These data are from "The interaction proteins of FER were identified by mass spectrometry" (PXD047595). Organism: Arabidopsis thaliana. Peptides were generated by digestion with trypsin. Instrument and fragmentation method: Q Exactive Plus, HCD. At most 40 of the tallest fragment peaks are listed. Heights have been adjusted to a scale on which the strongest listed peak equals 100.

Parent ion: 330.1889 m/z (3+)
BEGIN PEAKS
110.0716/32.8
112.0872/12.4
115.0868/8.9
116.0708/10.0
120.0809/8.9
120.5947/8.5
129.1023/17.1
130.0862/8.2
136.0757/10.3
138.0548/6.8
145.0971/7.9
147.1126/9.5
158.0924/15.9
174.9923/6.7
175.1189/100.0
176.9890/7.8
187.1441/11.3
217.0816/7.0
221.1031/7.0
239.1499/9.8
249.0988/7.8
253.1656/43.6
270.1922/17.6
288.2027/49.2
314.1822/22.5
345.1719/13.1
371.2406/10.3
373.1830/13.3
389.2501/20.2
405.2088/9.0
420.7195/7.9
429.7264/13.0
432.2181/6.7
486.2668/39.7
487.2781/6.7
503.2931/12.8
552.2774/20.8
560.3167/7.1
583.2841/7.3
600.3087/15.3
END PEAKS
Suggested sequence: LRTDNTIR
Confidence in the match: 99%
Modified residues: none; Chemical formula: C40H73N15O14; Theoretical neutral mass: 987.5461 Da; Matched intensity: 58%; Bond coverage: 6 of 7; Residues whose order the peaks leave open: L1-R2
Peak annotations:
ion	m/z
Imm-R-NH3	112.0872
y1-NH3	158.0924
y1	175.1189
int TD	217.0816
b2-NH3	253.1656
b2	270.1922
y2	288.2027
b3	371.2406
int RTD	373.1830
y3	389.2501
y7-NH3++	429.7264
b4	486.2668
y4	503.2931
b5-NH3	583.2841
b5	600.3087